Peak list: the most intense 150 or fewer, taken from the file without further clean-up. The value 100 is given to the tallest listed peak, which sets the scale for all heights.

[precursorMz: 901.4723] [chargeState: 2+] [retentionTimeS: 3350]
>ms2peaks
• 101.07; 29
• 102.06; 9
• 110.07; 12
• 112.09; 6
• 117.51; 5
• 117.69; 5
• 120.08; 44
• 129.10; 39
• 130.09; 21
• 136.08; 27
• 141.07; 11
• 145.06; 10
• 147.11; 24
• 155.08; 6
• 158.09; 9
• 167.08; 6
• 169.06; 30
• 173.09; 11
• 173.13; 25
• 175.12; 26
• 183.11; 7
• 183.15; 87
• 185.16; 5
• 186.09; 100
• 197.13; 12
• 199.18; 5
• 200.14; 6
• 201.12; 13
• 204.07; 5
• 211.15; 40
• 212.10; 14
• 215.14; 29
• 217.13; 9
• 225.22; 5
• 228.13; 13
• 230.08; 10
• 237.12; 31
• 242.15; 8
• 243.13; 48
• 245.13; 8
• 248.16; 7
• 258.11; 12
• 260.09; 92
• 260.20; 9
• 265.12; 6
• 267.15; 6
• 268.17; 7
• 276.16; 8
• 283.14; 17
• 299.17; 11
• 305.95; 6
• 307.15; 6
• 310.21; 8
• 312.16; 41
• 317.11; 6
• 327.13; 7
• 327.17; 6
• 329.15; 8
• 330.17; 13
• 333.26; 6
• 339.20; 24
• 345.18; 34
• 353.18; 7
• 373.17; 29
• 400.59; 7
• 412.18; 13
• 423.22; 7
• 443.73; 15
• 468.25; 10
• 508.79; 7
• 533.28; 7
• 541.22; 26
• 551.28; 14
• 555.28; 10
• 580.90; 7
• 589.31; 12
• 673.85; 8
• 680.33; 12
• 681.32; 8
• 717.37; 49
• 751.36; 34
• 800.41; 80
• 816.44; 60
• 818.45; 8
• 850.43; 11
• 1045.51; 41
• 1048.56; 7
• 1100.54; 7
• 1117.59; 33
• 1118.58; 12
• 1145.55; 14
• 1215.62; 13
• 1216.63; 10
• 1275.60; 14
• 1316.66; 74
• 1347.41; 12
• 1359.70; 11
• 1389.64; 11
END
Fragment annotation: y1 +K (147.11); y3 +FE (423.22); y4 +Q (551.28); y5 +E (680.33); y6 +A (751.36); y7 +V (850.43); y10 +GPL (1117.59); y13 +NGA (1359.70); b2 +IE (243.13); b3 +S (330.17); y1-H2O (129.10); y1-NH3 (130.09); y4-H2O (533.28); y10-NH3 (1100.54); b3-H2O (312.16); a2 (215.14); imm. Q (101.07); imm. E (102.06); imm. F (120.08)
Candidate: IESLNGAGPLVAEQFEK (very strong)
Modified residues: none; Molecular formula: C80H128N20O27; Calculated mass: 1800.9258 Da; Precursor error: +2.4 ppm; Cleavages seen: 10 of 16; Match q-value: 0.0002; Source protein: Methyl-accepting transducer domain-containing protein (HMPREF9195_01972, A0AA87NPC6); Protein positions: 560-576

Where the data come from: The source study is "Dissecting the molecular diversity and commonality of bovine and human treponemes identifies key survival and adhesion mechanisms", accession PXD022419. Peptides were generated by digestion with trypsin. Spectra were acquired on Q Exactive.